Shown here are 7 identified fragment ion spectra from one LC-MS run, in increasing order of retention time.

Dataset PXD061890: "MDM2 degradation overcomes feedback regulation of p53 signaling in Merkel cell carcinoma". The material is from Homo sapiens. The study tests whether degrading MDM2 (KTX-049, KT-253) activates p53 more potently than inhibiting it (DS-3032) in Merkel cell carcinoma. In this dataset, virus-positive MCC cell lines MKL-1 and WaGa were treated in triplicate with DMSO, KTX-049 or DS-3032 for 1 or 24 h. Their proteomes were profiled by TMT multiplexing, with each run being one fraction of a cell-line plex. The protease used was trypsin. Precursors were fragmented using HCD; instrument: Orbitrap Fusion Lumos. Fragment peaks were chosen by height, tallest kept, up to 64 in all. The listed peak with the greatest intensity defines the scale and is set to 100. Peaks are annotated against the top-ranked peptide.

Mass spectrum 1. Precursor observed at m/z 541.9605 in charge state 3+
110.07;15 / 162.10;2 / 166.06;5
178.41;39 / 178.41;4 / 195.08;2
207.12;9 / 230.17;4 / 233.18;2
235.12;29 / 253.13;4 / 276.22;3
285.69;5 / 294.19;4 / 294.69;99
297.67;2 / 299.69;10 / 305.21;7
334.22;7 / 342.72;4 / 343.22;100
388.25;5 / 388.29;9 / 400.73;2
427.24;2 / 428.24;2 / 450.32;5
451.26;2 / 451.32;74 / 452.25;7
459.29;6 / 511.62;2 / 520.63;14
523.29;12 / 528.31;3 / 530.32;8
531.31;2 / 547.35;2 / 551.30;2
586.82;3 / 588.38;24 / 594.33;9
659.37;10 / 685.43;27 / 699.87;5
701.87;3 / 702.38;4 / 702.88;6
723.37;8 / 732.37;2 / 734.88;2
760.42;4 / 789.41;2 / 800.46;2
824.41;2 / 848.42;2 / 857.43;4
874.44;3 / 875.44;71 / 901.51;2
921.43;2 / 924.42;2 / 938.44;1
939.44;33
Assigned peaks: 451.32 y1 +K(+304.21); 588.38 y2 +H; 294.69 y2(2+); 685.43 y3 +P; 343.22 y3(2+); 800.46 y4 +D; 400.73 y4(2+); 901.51 y5 +T; 451.26 y5(2+); 551.30 y7(2+) +AE; 586.82 y8(2+) +A; 452.25 b1 +(+304.21)-M(+15.99); 523.29 b2 +A; 594.33 b3 +A; 723.37 b4 +E; 824.41 b5 +T; 939.44 b6 +D; 459.29 b2-64; 530.32 b3-64; 659.37 b4-64; 760.42 b5-64; 875.44 b6-64; 921.43 b6-18; 520.63 precursor-64(3+); 207.12 int(PH-28); 235.12 int(PH); 110.07 imm(H); 305.21 cleaved tag
Proposed sequence: (+304.21)-M(+15.99)AAETDPHK(+304.21) - firm, 99%
Formula: C57[13C]14H116N14[15N]4O22S | Monoisotopic mass: 1622.8583 Da | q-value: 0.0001 | Residues whose order the peaks leave open: none

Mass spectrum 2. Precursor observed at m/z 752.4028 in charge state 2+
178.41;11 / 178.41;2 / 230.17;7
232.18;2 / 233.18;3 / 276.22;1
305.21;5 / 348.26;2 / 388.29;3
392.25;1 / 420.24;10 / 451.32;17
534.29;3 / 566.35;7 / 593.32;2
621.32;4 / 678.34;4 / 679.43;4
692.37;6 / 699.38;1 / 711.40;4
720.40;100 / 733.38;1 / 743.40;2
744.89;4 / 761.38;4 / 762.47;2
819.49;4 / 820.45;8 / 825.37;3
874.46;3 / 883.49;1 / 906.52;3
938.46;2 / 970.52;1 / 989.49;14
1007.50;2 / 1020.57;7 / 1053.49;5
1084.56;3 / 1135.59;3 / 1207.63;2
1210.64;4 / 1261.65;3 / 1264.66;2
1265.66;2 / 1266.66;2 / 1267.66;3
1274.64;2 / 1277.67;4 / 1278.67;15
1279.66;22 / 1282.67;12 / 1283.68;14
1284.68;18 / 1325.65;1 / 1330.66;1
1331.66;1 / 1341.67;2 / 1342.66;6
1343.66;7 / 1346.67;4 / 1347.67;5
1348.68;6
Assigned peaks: 451.32 y1 +K(+304.21); 566.35 y2 +D; 679.43 y3 +I; 883.49 y5 +GM(+15.99); 970.52 y6 +S; 1084.56 y7 +N; 420.24 b1 +(+304.21)-D; 534.29 b2 +N; 621.32 b3 +S; 678.34 b4 +G; 825.37 b5 +M(+15.99); 938.46 b6 +I; 1053.49 b7 +D; 762.47 y4-64; 819.49 y5-64; 906.52 y6-64; 1020.57 y7-64; 761.38 b5-64; 874.46 b6-64; 989.49 b7-64; 392.25 a1; 593.32 a3; 720.40 precursor-64(2+); 743.40 precursor-18(2+); 305.21 cleaved tag
Proposed sequence: (+304.21)-DNSGM(+15.99)IDK(+304.21) - firm, 99%
Formula: C50[13C]14H108N12[15N]4O22S | Monoisotopic mass: 1502.7896 Da | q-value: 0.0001 | Residues whose order the peaks leave open: none

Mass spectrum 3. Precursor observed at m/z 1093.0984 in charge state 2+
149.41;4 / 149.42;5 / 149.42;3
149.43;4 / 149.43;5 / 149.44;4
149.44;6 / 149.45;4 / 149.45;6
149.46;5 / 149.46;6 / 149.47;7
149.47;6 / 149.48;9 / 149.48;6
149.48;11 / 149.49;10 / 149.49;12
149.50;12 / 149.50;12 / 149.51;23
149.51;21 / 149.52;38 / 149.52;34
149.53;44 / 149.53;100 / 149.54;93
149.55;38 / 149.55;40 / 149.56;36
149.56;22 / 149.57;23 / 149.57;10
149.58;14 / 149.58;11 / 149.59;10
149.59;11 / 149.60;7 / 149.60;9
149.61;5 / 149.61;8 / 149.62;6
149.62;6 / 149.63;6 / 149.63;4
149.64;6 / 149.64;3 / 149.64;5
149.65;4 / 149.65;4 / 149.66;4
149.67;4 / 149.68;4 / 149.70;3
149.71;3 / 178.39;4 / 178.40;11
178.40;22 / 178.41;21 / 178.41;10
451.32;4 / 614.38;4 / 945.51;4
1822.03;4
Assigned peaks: 451.32 y1 +K(+304.21); 614.38 y2 +Y; 945.51 b5
Proposed sequence: (+304.21)-QQQQQQQEQLYK(+304.21) - good, 90%
Formula: C82[13C]14H155N23[15N]4O30 | Monoisotopic mass: 2184.1784 Da | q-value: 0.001 | Residues whose order the peaks leave open: Q1-Q5, Q6-L10

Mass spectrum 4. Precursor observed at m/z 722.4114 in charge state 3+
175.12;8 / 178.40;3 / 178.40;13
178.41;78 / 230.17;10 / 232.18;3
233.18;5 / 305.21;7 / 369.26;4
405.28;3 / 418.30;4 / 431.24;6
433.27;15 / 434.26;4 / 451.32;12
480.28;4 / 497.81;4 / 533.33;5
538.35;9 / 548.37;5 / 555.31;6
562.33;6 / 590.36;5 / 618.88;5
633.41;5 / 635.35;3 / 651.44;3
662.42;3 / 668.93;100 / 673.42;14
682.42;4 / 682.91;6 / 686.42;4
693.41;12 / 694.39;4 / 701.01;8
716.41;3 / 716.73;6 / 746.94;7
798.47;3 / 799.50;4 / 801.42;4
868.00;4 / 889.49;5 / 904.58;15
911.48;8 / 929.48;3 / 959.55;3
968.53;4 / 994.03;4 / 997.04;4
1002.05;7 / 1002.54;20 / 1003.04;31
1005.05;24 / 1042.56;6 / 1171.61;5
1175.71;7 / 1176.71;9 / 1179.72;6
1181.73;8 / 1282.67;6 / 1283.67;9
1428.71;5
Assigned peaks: 175.12 y1 +R; 431.24 y3 +QQ; 801.42 y6 +QLE; 929.48 y7 +Q; 1042.56 y8 +L; 1171.61 y9 +E; 1428.71 y11 +QE; 369.26 b1(2+) +(+304.21)-K(+304.21); 497.81 b3(2+) +QE; 562.33 b4(2+) +E; 618.88 b5(2+) +L; 682.91 b6(2+) +Q; 746.94 b7(2+) +Q; 868.00 b9(2+) +LE; 911.48 y7-18; 716.41 precursor-18(3+); 716.73 precursor-17(3+); 305.21 cleaved tag
Proposed sequence: (+304.21)-K(+304.21)QEELQQLEQQR - good, 90%
Formula: C80[13C]14H159N23[15N]4O30 | Monoisotopic mass: 2164.2097 Da | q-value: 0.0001 | Residues whose order the peaks leave open: Q2-E3, L8-E9

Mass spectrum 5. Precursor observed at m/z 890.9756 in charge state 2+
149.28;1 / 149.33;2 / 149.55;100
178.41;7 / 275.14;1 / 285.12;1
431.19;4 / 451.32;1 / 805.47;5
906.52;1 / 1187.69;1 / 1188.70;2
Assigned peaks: 451.32 y1 +K(+304.21); 805.47 y4 +PEQ; 906.52 y5 +T; 1187.69 y8 +PAL; 431.19 b3 +(+42.01)-PYQ; 285.12 b2-18; 275.14 a2
Proposed sequence: (+42.01)-PYQYPALTPEQK(+304.21) - good, 90%
Formula: C77[13C]7H126N16[15N]2O24 | Monoisotopic mass: 1779.9368 Da | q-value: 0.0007 | Residues whose order the peaks leave open: P1-Q3, P5-L7, P9-Q11

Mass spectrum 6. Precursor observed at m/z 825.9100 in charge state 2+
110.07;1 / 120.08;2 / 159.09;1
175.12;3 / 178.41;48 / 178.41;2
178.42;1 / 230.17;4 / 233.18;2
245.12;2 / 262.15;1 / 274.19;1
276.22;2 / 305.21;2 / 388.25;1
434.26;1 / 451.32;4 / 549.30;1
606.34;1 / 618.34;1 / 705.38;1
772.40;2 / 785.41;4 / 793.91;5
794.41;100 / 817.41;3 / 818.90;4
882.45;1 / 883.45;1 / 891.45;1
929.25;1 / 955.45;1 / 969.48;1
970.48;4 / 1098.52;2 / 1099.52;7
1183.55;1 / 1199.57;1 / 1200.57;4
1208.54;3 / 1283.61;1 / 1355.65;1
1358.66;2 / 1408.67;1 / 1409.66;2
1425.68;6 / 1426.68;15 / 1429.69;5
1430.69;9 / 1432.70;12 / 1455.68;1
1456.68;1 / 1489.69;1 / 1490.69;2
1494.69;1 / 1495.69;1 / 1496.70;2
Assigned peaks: 175.12 y1 +R; 262.15 y2 +S; 549.30 y5 +SSL; 882.45 y7 +WF; 969.48 y8 +S; 1098.52 y9 +E; 1199.57 y10 +T; 955.45 b5; 245.12 y2-17; 618.34 b3-64; 705.38 b4-64; 891.45 b5-64; 793.91 precursor-64(2+); 120.08 imm(F); 159.09 imm(W); 305.21 cleaved tag
Proposed sequence: (+304.21)-M(+15.99)TESWFSSLSR - good, 90%
Formula: C66[13C]7H112N16[15N]2O23S | Monoisotopic mass: 1649.8044 Da | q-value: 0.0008 | Residues whose order the peaks leave open: S7-L9

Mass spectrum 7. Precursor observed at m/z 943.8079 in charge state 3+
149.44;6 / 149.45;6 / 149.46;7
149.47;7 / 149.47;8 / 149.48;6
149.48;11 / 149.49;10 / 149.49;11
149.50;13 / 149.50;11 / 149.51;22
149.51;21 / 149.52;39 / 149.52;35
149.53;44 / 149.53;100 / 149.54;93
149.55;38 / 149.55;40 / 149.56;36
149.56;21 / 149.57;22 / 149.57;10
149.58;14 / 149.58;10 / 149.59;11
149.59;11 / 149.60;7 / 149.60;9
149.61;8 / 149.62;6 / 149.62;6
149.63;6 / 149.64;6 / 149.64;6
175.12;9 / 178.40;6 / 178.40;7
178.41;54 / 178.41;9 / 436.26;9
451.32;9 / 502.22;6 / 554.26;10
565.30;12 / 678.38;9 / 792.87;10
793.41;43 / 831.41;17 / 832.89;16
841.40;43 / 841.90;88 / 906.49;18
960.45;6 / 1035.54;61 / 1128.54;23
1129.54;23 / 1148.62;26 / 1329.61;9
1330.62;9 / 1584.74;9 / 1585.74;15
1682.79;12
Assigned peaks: 175.12 y1 +R; 831.41 y11; 960.45 y12 +E; 1128.54 y14 +PA; 1329.61 y17 +GGS; 1584.74 y20 +PGT; 792.87 y20(2+); 841.40 y21(2+) +P; 436.26 b1 +(+304.21)-M; 565.30 b2 +E; 678.38 b3 +L; 793.41 b4 +D; 906.49 b5 +L; 1035.54 b6 +E; 1148.62 b7 +L; 1129.54 y14+i; 1330.62 y17+i; 1585.74 y20+i
Proposed sequence: (+304.21)-MELDLELPPGTGGSPAEGGGSGGGGGLR - good, 90%
Formula: C112[13C]7H194N32[15N]2O43S | Monoisotopic mass: 2828.3935 Da | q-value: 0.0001 | Residues whose order the peaks leave open: P9-T11, G12-S14, P15-A16, G18-L27